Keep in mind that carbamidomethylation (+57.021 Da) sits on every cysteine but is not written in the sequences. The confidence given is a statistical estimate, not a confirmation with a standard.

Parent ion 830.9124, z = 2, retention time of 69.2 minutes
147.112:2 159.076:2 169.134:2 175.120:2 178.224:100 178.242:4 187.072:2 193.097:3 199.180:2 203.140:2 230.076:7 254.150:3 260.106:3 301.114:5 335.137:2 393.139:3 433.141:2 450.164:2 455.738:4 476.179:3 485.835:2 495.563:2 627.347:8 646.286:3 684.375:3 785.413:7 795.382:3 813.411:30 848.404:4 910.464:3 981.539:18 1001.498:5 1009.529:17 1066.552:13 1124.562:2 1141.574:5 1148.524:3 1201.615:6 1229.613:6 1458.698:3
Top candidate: ILREDGEPVGYNDAL, probability 0.99
PTMs: none | Calculated mass: 1659.8104 Da | Precursor error: -0.1 ppm | Matched intensity: 48% | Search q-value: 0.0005 | Measured neutral mass: 1659.810 Da | Cleavage: one end was not made by the enzyme | Residues the ladder does not order: I1-D5, N12-D13, A14-L15
Peak assignments: 199.18 -> a2, 203.14 -> y2, 254.15 -> int. PVG, 301.11 -> int. NDA, 335.14 -> int. GYN, 393.14 -> int. YND, 450.16 -> int. GYND, 455.74 -> b8++, 627.35 -> b5, 646.29 -> int. PVGYND, 684.38 -> b6, 785.41 -> a7, 813.41 -> b7, 848.40 -> y8, 910.46 -> b8, 981.54 -> a9, 1009.53 -> b9, 1066.55 -> b10, 1201.62 -> a11, 1229.61 -> b11, 1458.70 -> b13

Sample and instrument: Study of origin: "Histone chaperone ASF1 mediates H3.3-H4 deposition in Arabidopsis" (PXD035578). The biological material was derived from Arabidopsis thaliana. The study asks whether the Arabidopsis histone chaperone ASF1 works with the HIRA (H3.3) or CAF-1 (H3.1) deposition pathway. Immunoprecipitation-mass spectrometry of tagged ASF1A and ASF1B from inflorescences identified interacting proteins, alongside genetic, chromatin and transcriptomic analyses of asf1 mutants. Conditions of this sample: strain: Col-0; method: IP-MS, 140 min gradient, Orbitrap. The proteins underwent trypsin digestion. MS/MS fragmentation: HCD.